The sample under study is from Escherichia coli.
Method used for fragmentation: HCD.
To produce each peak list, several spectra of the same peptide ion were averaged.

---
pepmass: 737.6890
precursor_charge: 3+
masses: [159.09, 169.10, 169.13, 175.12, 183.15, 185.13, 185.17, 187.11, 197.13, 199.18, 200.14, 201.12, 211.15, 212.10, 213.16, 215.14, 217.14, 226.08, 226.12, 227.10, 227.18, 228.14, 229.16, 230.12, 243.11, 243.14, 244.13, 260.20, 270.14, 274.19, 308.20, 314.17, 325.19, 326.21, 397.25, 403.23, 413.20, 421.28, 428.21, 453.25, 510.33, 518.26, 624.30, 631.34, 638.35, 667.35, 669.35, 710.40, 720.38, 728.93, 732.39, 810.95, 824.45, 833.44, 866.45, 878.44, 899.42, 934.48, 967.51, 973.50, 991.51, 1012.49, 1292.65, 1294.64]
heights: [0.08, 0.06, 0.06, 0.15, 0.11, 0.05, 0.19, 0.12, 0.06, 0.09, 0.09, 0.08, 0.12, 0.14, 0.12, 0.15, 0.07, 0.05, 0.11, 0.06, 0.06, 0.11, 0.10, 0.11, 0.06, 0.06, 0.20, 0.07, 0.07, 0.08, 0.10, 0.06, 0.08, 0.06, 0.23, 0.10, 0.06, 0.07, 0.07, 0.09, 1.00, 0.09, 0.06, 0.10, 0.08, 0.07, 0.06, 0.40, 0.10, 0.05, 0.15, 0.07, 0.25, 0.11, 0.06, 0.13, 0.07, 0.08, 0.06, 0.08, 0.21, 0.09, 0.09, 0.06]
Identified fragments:
* 175.12 = y1
* 274.19 = y2
* 403.23 = y3
* 518.26 = y4
* 631.34 = y5
* 732.39 = y6
* 833.44 = y7
* 899.42 = b9
* 934.48 = y8
* 973.50 = y9-H2O
* 991.51 = y9
* 1294.64 = y12-H2O
Sequences that fit:
1) GNNGNTLDLGTYGTTTLDEVR (confidence 99%)
Molecular formula: C91H147N27O37 | Calculated monoisotopic mass: 2210.0451 Da | Matched intensity: 18% | Bond coverage: 10 of 20 | Order not shown by the fragments: G1-L9, G10-Y12